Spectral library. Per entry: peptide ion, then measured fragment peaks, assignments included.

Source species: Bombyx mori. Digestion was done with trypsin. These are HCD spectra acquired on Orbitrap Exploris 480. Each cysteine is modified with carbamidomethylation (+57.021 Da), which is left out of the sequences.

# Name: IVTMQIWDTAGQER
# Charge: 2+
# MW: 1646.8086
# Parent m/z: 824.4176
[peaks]
    MZ:157.098; ab:72
    MZ:159.093; ab:66; id:W immonium
    MZ:175.120; ab:174; id:y1
    MZ:185.166; ab:377; id:a2
    MZ:199.182; ab:49
    MZ:201.125; ab:55; id:int. VT
    MZ:205.102; ab:148; id:int. TM-CO
    MZ:213.161; ab:315; id:b2
    MZ:214.157; ab:55; id:int. QI-CO
    MZ:227.177; ab:45
    MZ:233.097; ab:114; id:int. TM
    MZ:242.152; ab:59; id:int. QI
    MZ:244.095; ab:40
    MZ:246.126; ab:64
    MZ:249.125; ab:37
    MZ:250.124; ab:43
    MZ:260.108; ab:131; id:int. MQ
    MZ:270.182; ab:36
    MZ:274.121; ab:48
    MZ:277.120; ab:133
    MZ:296.199; ab:176; id:b3-H2O
    MZ:303.216; ab:51
    MZ:304.165; ab:43; id:y2
    MZ:314.210; ab:285; id:b3
    MZ:361.156; ab:250; id:int. TMQ
    MZ:373.193; ab:40; id:int. MQI
    MZ:422.175; ab:72
    MZ:427.242; ab:40; id:b4-H2O
    MZ:445.250; ab:32; id:b4
    MZ:460.225; ab:55; id:int. VTMQ
    MZ:474.246; ab:84
    MZ:489.241; ab:111; id:y4
    MZ:532.292; ab:43
    MZ:551.219; ab:53
    MZ:555.300; ab:34; id:b5-H2O
    MZ:560.283; ab:107; id:y5
    MZ:573.311; ab:81; id:b5
    MZ:593.288; ab:33; id:y10-H2O^2
    MZ:618.326; ab:32
    MZ:646.377; ab:35
    MZ:661.332; ab:368; id:y6
    MZ:742.440; ab:34
    MZ:747.368; ab:50
    MZ:776.359; ab:336; id:y7
    MZ:780.405; ab:58
    MZ:796.483; ab:39
    MZ:848.417; ab:85
    MZ:879.492; ab:72
    MZ:880.428; ab:77
    MZ:881.446; ab:32
    MZ:944.436; ab:37; id:y8-H2O
    MZ:945.417; ab:49; id:y8-NH3
    MZ:949.465; ab:114
    MZ:962.439; ab:999; id:y8
    MZ:983.435; ab:49
    MZ:1075.524; ab:523; id:y9
    MZ:1096.533; ab:77
    MZ:1185.581; ab:47; id:y10-H2O
    MZ:1186.563; ab:142; id:y10-NH3
    MZ:1203.585; ab:313; id:y10
    MZ:1334.627; ab:165; id:y11
    MZ:1373.640; ab:37
    MZ:1418.649; ab:32; id:y12-NH3
    MZ:1435.676; ab:295; id:y12
Confidence: 99%

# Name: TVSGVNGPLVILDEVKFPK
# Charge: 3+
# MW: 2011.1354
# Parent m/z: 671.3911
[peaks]
    MZ:155.082; ab:23; id:int. GP
    MZ:155.119; ab:21
    MZ:159.093; ab:52
    MZ:169.135; ab:42
    MZ:173.130; ab:999; id:a2
    MZ:175.120; ab:28
    MZ:183.151; ab:35; id:int. PL-CO
    MZ:197.130; ab:22
    MZ:199.109; ab:28
    MZ:201.125; ab:229; id:b2
    MZ:211.146; ab:33; id:int. PL
    MZ:214.120; ab:20; id:int. VN
    MZ:217.136; ab:28; id:int. FP-CO
    MZ:226.156; ab:25; id:y2-H2O
    MZ:227.105; ab:25
    MZ:244.131; ab:39; id:int. VSG
    MZ:244.167; ab:173; id:y2
    MZ:245.130; ab:49; id:int. FP
    MZ:263.141; ab:73
    MZ:268.168; ab:45; id:int. GPL
    MZ:269.127; ab:28; id:int. NGP
    MZ:271.144; ab:22; id:int. GVN
    MZ:288.159; ab:24; id:b3
    MZ:310.215; ab:28; id:int. PLV
    MZ:327.168; ab:34; id:b4-H2O
    MZ:337.189; ab:19
    MZ:354.216; ab:25
    MZ:358.169; ab:28
    MZ:365.185; ab:31
    MZ:382.211; ab:20; id:int. NGPL
    MZ:391.237; ab:85; id:y3
    MZ:398.170; ab:28
    MZ:415.190; ab:25
    MZ:457.235; ab:28; id:int. LDEV
    MZ:464.253; ab:28
    MZ:481.277; ab:24
    MZ:519.336; ab:45; id:y4
    MZ:570.324; ab:23
    MZ:608.314; ab:29
    MZ:618.400; ab:22; id:y5
    MZ:619.315; ab:18
    MZ:644.357; ab:22
    MZ:651.393; ab:23
    MZ:698.393; ab:19
    MZ:699.434; ab:25; id:y12^2
    MZ:707.384; ab:23
    MZ:727.943; ab:23; id:y13^2
    MZ:732.401; ab:50
    MZ:747.446; ab:33; id:y6
    MZ:784.957; ab:23; id:y14^2
    MZ:845.483; ab:69
    MZ:862.473; ab:80; id:y7
    MZ:906.524; ab:34; id:y17^2
    MZ:927.490; ab:20
    MZ:944.547; ab:19
    MZ:975.558; ab:136; id:y8
    MZ:977.549; ab:19
    MZ:998.529; ab:43
    MZ:1088.643; ab:154; id:y9
    MZ:1097.594; ab:19
    MZ:1187.720; ab:53; id:y10
    MZ:1397.857; ab:35; id:y12
    MZ:1454.883; ab:28; id:y13
    MZ:1455.892; ab:29; id:y13 13C
Confidence: 99%

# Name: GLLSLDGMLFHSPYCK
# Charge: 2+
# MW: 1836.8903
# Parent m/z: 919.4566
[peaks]
    MZ:159.093; ab:637
    MZ:169.135; ab:308
    MZ:171.114; ab:884; id:b2
    MZ:171.150; ab:365
    MZ:173.094; ab:256
    MZ:173.130; ab:581
    MZ:175.120; ab:686
    MZ:183.151; ab:449
    MZ:186.089; ab:356
    MZ:187.146; ab:349
    MZ:197.130; ab:294
    MZ:199.146; ab:257
    MZ:200.104; ab:303
    MZ:201.089; ab:413
    MZ:201.125; ab:811
    MZ:211.146; ab:288
    MZ:215.141; ab:251
    MZ:217.082; ab:612
    MZ:239.178; ab:260
    MZ:240.137; ab:289
    MZ:242.152; ab:356
    MZ:244.094; ab:285
    MZ:249.159; ab:239
    MZ:272.174; ab:427
    MZ:283.143; ab:543
    MZ:284.199; ab:488; id:b3
    MZ:292.131; ab:280
    MZ:307.145; ab:640; id:y2
    MZ:314.177; ab:655
    MZ:353.221; ab:532; id:b4-H2O
    MZ:357.253; ab:795
    MZ:371.234; ab:390; id:b4
    MZ:452.229; ab:246
    MZ:551.261; ab:366
    MZ:567.262; ab:999; id:y4
    MZ:592.267; ab:544
    MZ:654.294; ab:833; id:y5
    MZ:673.310; ab:261
    MZ:779.378; ab:461
    MZ:788.353; ab:281
    MZ:791.353; ab:651; id:y6
    MZ:793.327; ab:243
    MZ:802.397; ab:422
    MZ:845.434; ab:236
    MZ:876.447; ab:232
    MZ:878.443; ab:807
    MZ:901.426; ab:342
    MZ:938.423; ab:516; id:y7
    MZ:988.484; ab:351
    MZ:991.534; ab:388
    MZ:1037.591; ab:297
    MZ:1045.481; ab:266
    MZ:1051.510; ab:434; id:y8
    MZ:1120.579; ab:243
    MZ:1160.509; ab:331
    MZ:1161.519; ab:338
    MZ:1183.527; ab:262
    MZ:1184.567; ab:318
    MZ:1193.421; ab:252
    MZ:1239.570; ab:636; id:y10
    MZ:1346.601; ab:282
    MZ:1354.593; ab:741; id:y11
    MZ:1467.686; ab:289; id:y12
    MZ:1554.726; ab:443; id:y13
Confidence: 99%

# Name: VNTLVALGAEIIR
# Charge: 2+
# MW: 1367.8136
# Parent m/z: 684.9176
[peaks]
    MZ:147.114; ab:344
    MZ:159.093; ab:854
    MZ:169.135; ab:189
    MZ:175.120; ab:577; id:y1
    MZ:183.151; ab:130
    MZ:185.167; ab:135
    MZ:197.130; ab:179
    MZ:199.181; ab:310
    MZ:207.114; ab:230
    MZ:214.120; ab:339; id:b2
    MZ:215.140; ab:187
    MZ:216.100; ab:110
    MZ:217.136; ab:228
    MZ:227.179; ab:188
    MZ:228.287; ab:221
    MZ:233.131; ab:224
    MZ:233.166; ab:263
    MZ:245.131; ab:650
    MZ:249.125; ab:120
    MZ:255.149; ab:184
    MZ:261.162; ab:184
    MZ:272.177; ab:625
    MZ:296.137; ab:335
    MZ:297.160; ab:189; id:b3-H2O
    MZ:300.173; ab:171
    MZ:310.178; ab:145
    MZ:315.169; ab:279; id:b3
    MZ:331.200; ab:160
    MZ:358.215; ab:420
    MZ:360.158; ab:147
    MZ:388.223; ab:347
    MZ:410.181; ab:193
    MZ:410.245; ab:114; id:b4-H2O
    MZ:418.126; ab:110
    MZ:428.251; ab:121; id:b4
    MZ:444.285; ab:110
    MZ:471.298; ab:140; id:y9^2
    MZ:516.294; ab:342
    MZ:519.268; ab:180
    MZ:523.263; ab:245
    MZ:532.314; ab:115
    MZ:552.299; ab:111
    MZ:586.327; ab:120
    MZ:629.378; ab:419
    MZ:632.346; ab:186
    MZ:652.310; ab:624
    MZ:658.396; ab:515; id:y6
    MZ:659.390; ab:115
    MZ:663.359; ab:111
    MZ:727.491; ab:158
    MZ:745.439; ab:117
    MZ:771.484; ab:389; id:y7
    MZ:776.441; ab:237
    MZ:842.518; ab:999; id:y8
    MZ:846.433; ab:113
    MZ:863.477; ab:450
    MZ:912.427; ab:269
    MZ:941.587; ab:559; id:y9
    MZ:956.565; ab:217
    MZ:992.521; ab:241
    MZ:1054.672; ab:163; id:y10
    MZ:1069.651; ab:318
    MZ:1139.588; ab:110
    MZ:1155.720; ab:165; id:y11
Confidence: 99%

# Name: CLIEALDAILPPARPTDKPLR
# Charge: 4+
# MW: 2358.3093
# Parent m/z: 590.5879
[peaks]
    MZ:175.120; ab:138; id:y1
    MZ:183.114; ab:26
    MZ:183.150; ab:34
    MZ:185.130; ab:26; id:int. AL
    MZ:199.182; ab:32
    MZ:201.087; ab:23; id:int. EA
    MZ:215.141; ab:34; id:int. IE-CO
    MZ:229.119; ab:25; id:int. LD
    MZ:233.094; ab:37
    MZ:243.136; ab:67; id:int. IE
    MZ:246.128; ab:327; id:a2
    MZ:274.123; ab:163; id:b2
    MZ:288.204; ab:32; id:y2
    MZ:300.158; ab:64; id:int. ALD
    MZ:314.173; ab:67; id:int. IEA
    MZ:315.210; ab:32
    MZ:330.131; ab:25
    MZ:342.180; ab:24
    MZ:371.195; ab:25; id:int. ALDA
    MZ:385.257; ab:36; id:y3
    MZ:387.208; ab:64; id:b3
    MZ:399.154; ab:26
    MZ:411.190; ab:24
    MZ:416.581; ab:73; id:y11^3
    MZ:422.254; ab:35; id:int. PPAR
    MZ:429.200; ab:23; id:int. EALD
    MZ:474.206; ab:25
    MZ:491.143; ab:49
    MZ:513.354; ab:443; id:y4
    MZ:516.254; ab:55; id:b4
    MZ:542.281; ab:30
    MZ:562.220; ab:26
    MZ:567.327; ab:43; id:y10-NH3^2
    MZ:573.271; ab:23
    MZ:575.841; ab:242; id:y10^2
    MZ:587.289; ab:105; id:b5
    MZ:613.320; ab:37
    MZ:615.370; ab:30; id:y17^3
    MZ:615.857; ab:111; id:y11-NH3^2
    MZ:624.368; ab:999; id:y11^2
    MZ:638.330; ab:36; id:int. PARPTD
    MZ:647.349; ab:27
    MZ:672.395; ab:29; id:y12-NH3^2
    MZ:680.911; ab:291; id:y12^2
    MZ:700.369; ab:48; id:b6
    MZ:735.384; ab:213
    MZ:737.456; ab:88; id:y13^2
    MZ:741.428; ab:29
    MZ:772.972; ab:75; id:y14^2
    MZ:773.328; ab:68
    MZ:773.485; ab:27
    MZ:774.357; ab:27
    MZ:797.389; ab:26; id:b7-H2O
    MZ:815.401; ab:130; id:b7
    MZ:826.482; ab:54; id:y7
    MZ:829.482; ab:26
    MZ:830.483; ab:93; id:y15^2
    MZ:848.467; ab:57
    MZ:868.435; ab:29; id:b8-H2O
    MZ:886.443; ab:118; id:b8
    MZ:887.430; ab:68
    MZ:923.051; ab:27
    MZ:929.549; ab:23
    MZ:1073.614; ab:25
Confidence: 99%